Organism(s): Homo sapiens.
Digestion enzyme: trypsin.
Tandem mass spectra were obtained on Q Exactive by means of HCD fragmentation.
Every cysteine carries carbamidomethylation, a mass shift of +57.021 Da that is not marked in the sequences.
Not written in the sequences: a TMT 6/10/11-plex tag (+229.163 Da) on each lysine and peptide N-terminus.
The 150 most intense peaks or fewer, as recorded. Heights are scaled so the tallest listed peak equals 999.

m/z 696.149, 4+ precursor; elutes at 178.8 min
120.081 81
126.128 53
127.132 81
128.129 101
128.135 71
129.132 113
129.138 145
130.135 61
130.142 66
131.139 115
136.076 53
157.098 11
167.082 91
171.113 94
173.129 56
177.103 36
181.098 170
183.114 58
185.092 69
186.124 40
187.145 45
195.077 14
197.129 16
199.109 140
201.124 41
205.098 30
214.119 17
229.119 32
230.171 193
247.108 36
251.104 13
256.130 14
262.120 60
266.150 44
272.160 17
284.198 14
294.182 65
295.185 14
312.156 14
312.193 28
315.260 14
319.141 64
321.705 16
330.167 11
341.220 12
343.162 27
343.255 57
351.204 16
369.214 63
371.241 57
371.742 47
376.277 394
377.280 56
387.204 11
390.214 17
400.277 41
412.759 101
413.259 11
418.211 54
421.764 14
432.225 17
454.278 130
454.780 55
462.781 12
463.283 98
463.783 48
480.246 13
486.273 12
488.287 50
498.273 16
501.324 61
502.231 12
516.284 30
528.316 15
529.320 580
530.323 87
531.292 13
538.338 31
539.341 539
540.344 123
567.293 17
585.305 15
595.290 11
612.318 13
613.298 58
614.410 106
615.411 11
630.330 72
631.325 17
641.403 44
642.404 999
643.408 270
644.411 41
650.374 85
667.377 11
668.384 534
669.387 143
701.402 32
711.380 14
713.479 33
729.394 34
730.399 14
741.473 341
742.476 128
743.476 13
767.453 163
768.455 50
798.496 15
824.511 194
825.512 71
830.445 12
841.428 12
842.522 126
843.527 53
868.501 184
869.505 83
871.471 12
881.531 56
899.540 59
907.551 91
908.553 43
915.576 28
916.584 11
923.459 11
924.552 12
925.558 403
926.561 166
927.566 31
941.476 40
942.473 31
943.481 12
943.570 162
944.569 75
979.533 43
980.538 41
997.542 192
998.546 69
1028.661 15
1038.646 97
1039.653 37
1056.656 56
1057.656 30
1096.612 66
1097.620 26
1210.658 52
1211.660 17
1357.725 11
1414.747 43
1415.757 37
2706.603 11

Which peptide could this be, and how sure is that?
LGEIVTTIPTIGFNVETVEYK, 99%

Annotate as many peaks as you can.
imm F 120.081; reporter 126.128; reporter 127.132; reporter 128.129; reporter 128.135; reporter 129.132; reporter 129.138; reporter 130.135; reporter 130.142; reporter 131.139; imm Y 136.076; internal IG 171.113; internal VT-CO 173.129; internal GF-CO 177.103; internal PT-H2O 181.098; internal VT-H2O 183.114; internal NV-CO 186.124; internal PT 199.109; internal VT 201.124; internal GF 205.098; internal NV 214.119; internal VE 229.119; intact tag 230.171; internal FN 262.120; internal TIG 272.160; internal TIP-H2O 294.182; internal TIP-H2O M+1 295.185; internal VET-H2O 312.156; internal TIP 312.193; a1 315.260; internal GFN 319.141; internal VET 330.167; internal NVE 343.162; b1 343.255; internal PTIG 369.214; y1 376.277; y1 M+1 377.280; b2 400.277; internal GFNV 418.211; internal IGFN 432.225; a3 501.324; internal PTIGF 516.284; b3 529.320; b3 M+1 530.323; y2 539.341; y2 M+1 540.344; a4 614.410; a4 M+1 615.411; internal PTIGFN 630.330; b4 642.404; b4 M+1 643.408; b4 M+2 644.411; y3-H2O 650.374; y3 668.384; y3 M+1 669.387; a5 713.479; b5 741.473; b5 M+1 742.476; b5 M+2 743.476; y4 767.453; y4 M+1 768.455; b6-H2O 824.511; b6-H2O M+1 825.512; b6 842.522; b6 M+1 843.527; y5 868.501; y5 M+1 869.505; a7 915.576; a7 M+1 916.584; b7-H2O 925.558; b7-H2O M+1 926.561; b7-H2O M+2 927.566; b7 943.570; b7 M+1 944.569; y6-H2O 979.533; y6-H2O M+1 980.538; y6 997.542; y6 M+1 998.546; a8 1028.661; b8-H2O 1038.646; b8-H2O M+1 1039.653; b8 1056.656; b8 M+1 1057.656; y7 1096.612; y7 M+1 1097.620; y8 1210.658; y8 M+1 1211.660; y9 1357.725; y10 1414.747; y10 M+1 1415.757

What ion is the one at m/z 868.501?
m/z: 868.501 | Ion: y5 | Description: the last 5 residues (TVEYK), charge 1+